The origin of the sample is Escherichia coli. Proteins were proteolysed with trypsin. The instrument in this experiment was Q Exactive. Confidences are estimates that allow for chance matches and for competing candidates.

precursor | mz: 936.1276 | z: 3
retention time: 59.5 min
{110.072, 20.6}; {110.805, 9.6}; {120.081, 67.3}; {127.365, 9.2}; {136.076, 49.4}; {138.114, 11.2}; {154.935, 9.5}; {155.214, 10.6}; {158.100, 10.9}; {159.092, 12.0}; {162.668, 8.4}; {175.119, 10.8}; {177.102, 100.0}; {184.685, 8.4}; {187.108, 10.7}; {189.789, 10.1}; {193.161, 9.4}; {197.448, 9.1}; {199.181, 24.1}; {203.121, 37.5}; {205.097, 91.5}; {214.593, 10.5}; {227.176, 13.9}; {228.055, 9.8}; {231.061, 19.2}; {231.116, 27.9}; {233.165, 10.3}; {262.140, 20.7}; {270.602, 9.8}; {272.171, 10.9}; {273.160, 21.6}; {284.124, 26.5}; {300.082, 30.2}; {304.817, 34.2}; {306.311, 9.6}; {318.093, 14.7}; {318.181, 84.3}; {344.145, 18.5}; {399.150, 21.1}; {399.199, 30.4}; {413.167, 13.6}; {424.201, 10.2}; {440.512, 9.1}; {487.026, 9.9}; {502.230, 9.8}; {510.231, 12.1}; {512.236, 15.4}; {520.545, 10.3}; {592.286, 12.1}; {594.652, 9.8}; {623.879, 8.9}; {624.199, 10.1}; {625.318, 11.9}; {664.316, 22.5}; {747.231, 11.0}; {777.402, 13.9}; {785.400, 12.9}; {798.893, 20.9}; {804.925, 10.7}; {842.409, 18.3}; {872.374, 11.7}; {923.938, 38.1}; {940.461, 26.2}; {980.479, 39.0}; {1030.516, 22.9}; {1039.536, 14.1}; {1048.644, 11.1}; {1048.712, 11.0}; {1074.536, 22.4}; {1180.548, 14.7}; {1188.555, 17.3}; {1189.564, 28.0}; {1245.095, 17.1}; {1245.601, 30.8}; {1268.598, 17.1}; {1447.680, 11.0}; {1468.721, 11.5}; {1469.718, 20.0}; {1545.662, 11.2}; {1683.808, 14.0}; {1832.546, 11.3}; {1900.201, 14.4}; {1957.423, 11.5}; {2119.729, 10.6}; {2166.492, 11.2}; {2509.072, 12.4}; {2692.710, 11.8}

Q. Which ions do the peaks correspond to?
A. y_2 +DK = 262.140; y_3 +H = 399.199; y_5 +HQ = 664.316; y_6 +L = 777.402; y_7 +Y = 940.461; y_8 +V = 1039.536; y_10 +ND = 1268.598; y_12 +SL = 1468.721; y_14++ +GA = 798.893; y_15 +S = 1683.808; y_15++ = 842.409; y_16++ +Y = 923.938; y_17++ +L = 980.479; y_21++ = 1188.555; y_22++ +I = 1245.095; b_2 +GF = 205.097; b_3 +I = 318.181; y_4-NH3 = 510.231; a_2 = 177.102; int. SV = 187.108; int. II-CO = 199.181; int. II = 227.176; int. DD = 231.061; int. DDS-H2O = 300.082; int. DDS = 318.093; int. IDD = 344.145; imm(H) = 110.072; imm(F) = 120.081; imm(Y) = 136.076; y_22++ isotope = 1245.601; y_12 isotope = 1469.718

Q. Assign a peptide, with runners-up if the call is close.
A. GFIIDDSVLYSGASLNDVYLHQHDK, probability 99%

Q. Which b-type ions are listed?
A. b2 and b3.

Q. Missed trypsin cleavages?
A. Zero.

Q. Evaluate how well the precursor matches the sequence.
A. Theoretical m/z 936.1276; mass error 0.0 ppm.

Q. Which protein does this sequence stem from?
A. CDP-diacylglycerol--serine O-phosphatidyltransferase PssA (pssA, P23830), residues 141 to 165.